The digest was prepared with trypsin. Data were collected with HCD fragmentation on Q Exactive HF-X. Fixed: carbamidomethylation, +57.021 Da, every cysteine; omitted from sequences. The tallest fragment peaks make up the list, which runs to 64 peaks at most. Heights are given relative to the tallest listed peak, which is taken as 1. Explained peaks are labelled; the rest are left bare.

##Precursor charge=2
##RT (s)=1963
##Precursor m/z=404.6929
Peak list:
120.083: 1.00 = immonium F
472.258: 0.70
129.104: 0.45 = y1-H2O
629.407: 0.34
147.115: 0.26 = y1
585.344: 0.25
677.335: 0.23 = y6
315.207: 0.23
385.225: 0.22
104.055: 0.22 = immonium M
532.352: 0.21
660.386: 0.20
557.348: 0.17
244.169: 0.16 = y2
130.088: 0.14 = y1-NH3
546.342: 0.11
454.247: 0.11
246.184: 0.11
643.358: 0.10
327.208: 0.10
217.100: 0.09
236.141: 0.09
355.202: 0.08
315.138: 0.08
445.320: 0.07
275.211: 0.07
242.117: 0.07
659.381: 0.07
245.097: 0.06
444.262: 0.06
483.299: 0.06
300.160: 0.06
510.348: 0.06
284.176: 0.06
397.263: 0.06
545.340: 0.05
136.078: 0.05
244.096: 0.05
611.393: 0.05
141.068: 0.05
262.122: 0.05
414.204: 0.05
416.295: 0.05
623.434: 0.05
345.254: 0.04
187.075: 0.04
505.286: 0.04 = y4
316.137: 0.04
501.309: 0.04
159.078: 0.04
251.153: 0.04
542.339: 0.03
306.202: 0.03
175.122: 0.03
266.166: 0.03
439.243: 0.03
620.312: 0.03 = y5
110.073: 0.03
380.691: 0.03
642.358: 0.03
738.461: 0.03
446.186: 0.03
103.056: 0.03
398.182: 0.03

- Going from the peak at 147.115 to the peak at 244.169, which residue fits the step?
  Gap of 97.054 observed, consistent with residue mass 97.053 for proline (P).

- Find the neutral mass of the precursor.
  Result 807.371 Da; calc: (m/z − 1.00728) × 2.

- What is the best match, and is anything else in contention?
  MGDNFPK (confidence 99%)

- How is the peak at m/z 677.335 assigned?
  At m/z 677.335 the ion is y6, which denotes the last 6 residues (GDNFPK), charge 1+.

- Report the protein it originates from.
  6-phospho-beta-glucosidase (RAK27_12910, A0AAW9K7Z4, Carnobacterium maltaromaticum), residues 68 to 74.